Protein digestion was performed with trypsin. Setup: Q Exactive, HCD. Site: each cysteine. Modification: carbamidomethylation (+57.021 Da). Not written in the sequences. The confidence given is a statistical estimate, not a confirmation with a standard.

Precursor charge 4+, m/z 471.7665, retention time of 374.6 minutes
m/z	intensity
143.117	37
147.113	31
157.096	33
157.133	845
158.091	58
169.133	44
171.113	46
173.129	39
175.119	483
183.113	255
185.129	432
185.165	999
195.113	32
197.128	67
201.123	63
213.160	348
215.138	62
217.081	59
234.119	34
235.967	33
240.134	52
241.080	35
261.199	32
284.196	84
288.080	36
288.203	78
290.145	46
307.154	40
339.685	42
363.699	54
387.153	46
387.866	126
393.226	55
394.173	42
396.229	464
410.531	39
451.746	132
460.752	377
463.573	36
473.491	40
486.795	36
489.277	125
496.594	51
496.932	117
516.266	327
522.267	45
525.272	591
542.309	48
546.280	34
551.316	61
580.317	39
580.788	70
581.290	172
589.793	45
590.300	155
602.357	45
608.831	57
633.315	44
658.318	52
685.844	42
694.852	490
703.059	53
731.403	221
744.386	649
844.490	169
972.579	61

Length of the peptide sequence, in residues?
17 residues long.

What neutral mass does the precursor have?
Neutral mass: 1883.037 Da; formula: (m/z − 1.00728) × 4.

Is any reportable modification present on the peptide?
No, there is none to report.

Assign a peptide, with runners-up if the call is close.
1) VIAIVGDDEKIELAKDR, 99%

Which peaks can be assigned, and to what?
internal VG = 157.096, internal IA-CO = 157.133, y1-NH3 = 158.091, y1 = 175.119, internal IA = 185.129, a2 = 185.165, b2 = 213.160, b3 = 284.196, internal GDD = 288.080, y2 = 290.145, internal VGDD = 387.153, y12+++ = 463.573, y8++ = 486.795, y4 = 489.277, y13+++ = 496.594, y9-H2O++ = 542.309, y9++ = 551.316, y5 = 602.357, y10++ = 608.831, y12-H2O++ = 685.844, y12++ = 694.852, y6 = 731.403, y13++ = 744.386, y7 = 844.490, y8 = 972.579

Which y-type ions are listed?
y1, y2, y4, y5, y6, y7, y8, y9, y10, y12 and y13.

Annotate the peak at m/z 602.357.
The ion at m/z 602.357 is y5, corresponding to the last 5 residues (LAKDR), charge 1+.

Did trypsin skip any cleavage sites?
2, namely after K10 and K15.